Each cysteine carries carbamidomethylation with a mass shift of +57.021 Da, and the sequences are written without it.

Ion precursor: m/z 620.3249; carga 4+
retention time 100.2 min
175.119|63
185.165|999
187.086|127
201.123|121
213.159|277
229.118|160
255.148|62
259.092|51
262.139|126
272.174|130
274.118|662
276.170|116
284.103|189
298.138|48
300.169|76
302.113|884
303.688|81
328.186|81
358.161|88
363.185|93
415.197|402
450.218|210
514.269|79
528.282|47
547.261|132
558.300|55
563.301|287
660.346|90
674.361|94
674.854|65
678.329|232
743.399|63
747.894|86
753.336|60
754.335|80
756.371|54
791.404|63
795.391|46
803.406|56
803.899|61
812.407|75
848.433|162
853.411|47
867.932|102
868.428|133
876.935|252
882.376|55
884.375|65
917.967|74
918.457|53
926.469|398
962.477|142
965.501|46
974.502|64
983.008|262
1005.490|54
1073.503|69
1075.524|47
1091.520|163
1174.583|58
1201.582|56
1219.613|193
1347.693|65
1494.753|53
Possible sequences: {"VIDWLVEEFKKENGIDLSTDK": "near certain, 99%"}
Modifications: none; Molecular formula: C112H176N26O37; Theoretical neutral mass: 2477.2690 Da; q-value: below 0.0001; Protein match: Chaperone protein DnaK (dnaK, O06942); Residues: 206-226; Taxon: Streptococcus mutans; Order taken from the database: V1-I2, D20-K21
Peaks accounted for: 185.165 a2, 201.123 internal-LS, 213.159 b2, 229.118 internal-ID, 259.092 internal-EE, 262.139 y2, 272.174 internal-WL-CO, 274.118 internal-DW-CO, 276.170 internal-FK, 300.169 internal-WL, 302.113 internal-DW, 328.186 b3, 358.161 internal-VEE, 363.185 y3, 415.197 internal-IDW, 450.218 y4, 514.269 b4, 528.282 internal-IDWL, 563.301 y5, 674.361 y12 2+, 678.329 y6, 747.894 y13 2+, 791.404 y7, 803.406 y14-H2O 2+, 803.899 y14-NH3 2+, 812.407 y14 2+, 848.433 y8, 867.932 y15-H2O 2+, 868.428 y15-NH3 2+, 876.935 y15 2+, 926.469 y16 2+, 962.477 y9, 974.502 y17-NH3 2+, 983.008 y17 2+, 1073.503 y10-H2O, 1091.520 y10, 1219.613 y11

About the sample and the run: This sample is of Streptococcus mutans serotype C origin. The protease used was trypsin. Instrument = Q Exactive HF.